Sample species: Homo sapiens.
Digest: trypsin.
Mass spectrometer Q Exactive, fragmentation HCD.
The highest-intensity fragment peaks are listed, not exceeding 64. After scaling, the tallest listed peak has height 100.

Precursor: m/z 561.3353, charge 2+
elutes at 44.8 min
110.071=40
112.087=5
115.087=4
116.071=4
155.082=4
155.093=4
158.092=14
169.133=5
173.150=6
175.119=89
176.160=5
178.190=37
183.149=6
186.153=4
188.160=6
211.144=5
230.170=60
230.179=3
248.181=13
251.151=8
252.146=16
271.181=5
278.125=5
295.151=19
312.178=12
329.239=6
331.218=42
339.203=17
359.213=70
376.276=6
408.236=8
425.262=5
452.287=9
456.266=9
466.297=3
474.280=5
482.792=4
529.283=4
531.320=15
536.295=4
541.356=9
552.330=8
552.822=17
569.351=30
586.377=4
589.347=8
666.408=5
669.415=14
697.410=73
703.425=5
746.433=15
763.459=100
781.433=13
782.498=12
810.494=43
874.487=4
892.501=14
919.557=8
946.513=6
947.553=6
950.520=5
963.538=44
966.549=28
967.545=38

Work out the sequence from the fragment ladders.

The precursor, m/z 561.3353 with charge state 2+, has neutral mass 1120.656 Da.

y ions, from the C-terminus, starting at water plus a proton (19.018):
y1 175.119: +156.101 = R
y2 312.178: +137.059 = H
y3 425.262: +113.084 = L/I
y5 666.408: +241.146 = a mass that would fit L/I + Q
y6 763.459: +97.051 = P
Between the last y ion and the whole peptide (MH+): 358.20 = E with the terminal +229.16

b series read N-terminus first; origin at a proton (1.007):
b1 359.213: +358.206 = E with the terminal +229.16
b2 456.266: +97.053 = P
b3 569.351: +113.085 = L/I
b4 697.410: +128.059 = Q
b5 810.494: +113.084 = L/I
b6 947.553: +137.059 = H
Mass difference, last b ion to MH+ minus H2O: 156.10 = R

Assigned peptide [TMT6plex]-EPIQLHR, theoretical mass 1120.656 Da. The masses do not tell L from I, so that choice is not read from the ladders.

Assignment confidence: 98%
Fragment assignments: 175.119 = y1, 312.178 = y2, 425.262 = y3, 666.408 = y5, 763.459 = y6, 359.213 = b1, 456.266 = b2, 569.351 = b3, 697.410 = b4, 810.494 = b5, 947.553 = b6, 474.280 = b6²⁺, 158.092 = y1-NH3, 295.151 = y2-NH3, 408.236 = y3-NH3, 536.295 = y4-NH3, 746.433 = y6-NH3, 331.218 = a1, 541.356 = a3, 669.415 = a4, 782.498 = a5, 919.557 = a6, 552.330 = p-H2O²⁺, 552.822 = p-NH3²⁺, 183.149 = int PI-CO, 211.144 = int PI, 251.151 = int LH, 339.203 = int PIQ, 452.287 = int PIQL, 589.347 = int PIQLH, 110.071 = imm(H), 112.087 = imm(R-NH3), 230.170 = cleaved tag